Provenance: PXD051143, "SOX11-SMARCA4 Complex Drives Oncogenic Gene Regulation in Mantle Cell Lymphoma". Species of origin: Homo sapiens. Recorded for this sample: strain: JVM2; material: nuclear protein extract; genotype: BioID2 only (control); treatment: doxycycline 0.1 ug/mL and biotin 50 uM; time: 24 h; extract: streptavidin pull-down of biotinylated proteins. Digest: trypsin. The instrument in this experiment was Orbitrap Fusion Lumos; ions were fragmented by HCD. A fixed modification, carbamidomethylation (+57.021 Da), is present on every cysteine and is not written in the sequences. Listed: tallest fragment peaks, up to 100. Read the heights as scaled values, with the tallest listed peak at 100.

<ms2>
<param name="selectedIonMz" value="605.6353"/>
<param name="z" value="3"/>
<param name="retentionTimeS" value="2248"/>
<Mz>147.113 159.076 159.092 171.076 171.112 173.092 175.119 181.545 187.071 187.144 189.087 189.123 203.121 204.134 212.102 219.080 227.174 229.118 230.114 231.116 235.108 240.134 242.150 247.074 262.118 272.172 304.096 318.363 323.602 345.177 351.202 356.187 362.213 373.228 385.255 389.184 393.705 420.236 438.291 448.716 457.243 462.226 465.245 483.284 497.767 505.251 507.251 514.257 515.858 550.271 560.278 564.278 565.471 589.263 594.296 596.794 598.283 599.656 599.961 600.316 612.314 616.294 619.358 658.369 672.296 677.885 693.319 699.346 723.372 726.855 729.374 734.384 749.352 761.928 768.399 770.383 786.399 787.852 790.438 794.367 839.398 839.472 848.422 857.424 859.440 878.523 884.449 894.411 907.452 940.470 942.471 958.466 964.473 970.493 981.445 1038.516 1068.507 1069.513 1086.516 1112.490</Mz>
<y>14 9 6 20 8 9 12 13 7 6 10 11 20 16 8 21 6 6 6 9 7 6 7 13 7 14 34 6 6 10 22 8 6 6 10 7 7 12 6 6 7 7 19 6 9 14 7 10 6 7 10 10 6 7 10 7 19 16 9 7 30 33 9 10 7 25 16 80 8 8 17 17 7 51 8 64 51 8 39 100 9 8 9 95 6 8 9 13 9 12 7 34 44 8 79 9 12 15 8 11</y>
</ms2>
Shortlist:
* KTDPSSLGATSASFNFGK (prob. 0.99)
Modifications: none | Chemical formula: C79H123N21O28 | Monoisotopic mass: 1813.8846 Da | Cleavages seen: 11 of 17 | Protein's organism: Homo sapiens
Annotated peaks: [(147.11, "y1"), (173.09, "b3^2+"), (204.13, "y2"), (212.10, "internal GAT-H2O"), (230.11, "internal GAT"), (242.15, "internal LGA"), (345.18, "b3"), (351.20, "y3"), (356.19, "b7-H2O^2+"), (393.71, "b8^2+"), (465.25, "y4"), (514.26, "b11-H2O^2+"), (550.27, "b12-NH3^2+"), (598.28, "b6-H2O"), (599.96, "prec-NH3^3+"), (612.31, "y5"), (616.29, "b6"), (699.35, "y6"), (726.86, "y15-H2O^2+"), (729.37, "b7"), (770.38, "y7"), (786.40, "b8"), (839.40, "y8-H2O"), (940.47, "b10-H2O"), (1068.51, "y11-H2O"), (1069.51, "y11-H2O 13C"), (1086.52, "y11")]
Probable co-eluting peptide: DMGITEYEPR/2 at m/z 605.77, with y1 175.12, b2 247.07, y2 272.17, b3 304.10, y4 564.28, y5 693.32, y6 794.37, y7 907.45, y8 964.47